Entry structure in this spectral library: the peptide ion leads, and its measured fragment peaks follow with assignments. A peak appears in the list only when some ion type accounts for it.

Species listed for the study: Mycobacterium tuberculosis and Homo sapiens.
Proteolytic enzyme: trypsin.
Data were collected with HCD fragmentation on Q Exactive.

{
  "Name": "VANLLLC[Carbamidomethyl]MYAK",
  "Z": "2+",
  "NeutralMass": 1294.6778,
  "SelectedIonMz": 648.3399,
  "MZ": [104.053,129.102,130.086,133.042,136.075,143.117,147.112,171.112,200.138,201.122,218.149,285.154,299.170,341.217,381.212,455.139,512.253,672.280,785.364,898.447],
  "relInt": [0.157,0.441,0.176,0.143,0.618,1.000,0.300,0.692,0.408,0.943,0.174,0.716,0.206,0.321,0.235,0.147,0.158,0.333,0.519,0.404],
  "annotation": ["imm. M","y1-H2O","y1-NH3","imm. C(cam)","imm. Y","a2","y1","b2","y2-H2O","y2-NH3","y2","b3","int. ANL","int. NLL","y3","int. C[Carbamidomethyl]MY","y4","y5","y6","y7"]
}
Certainty: very high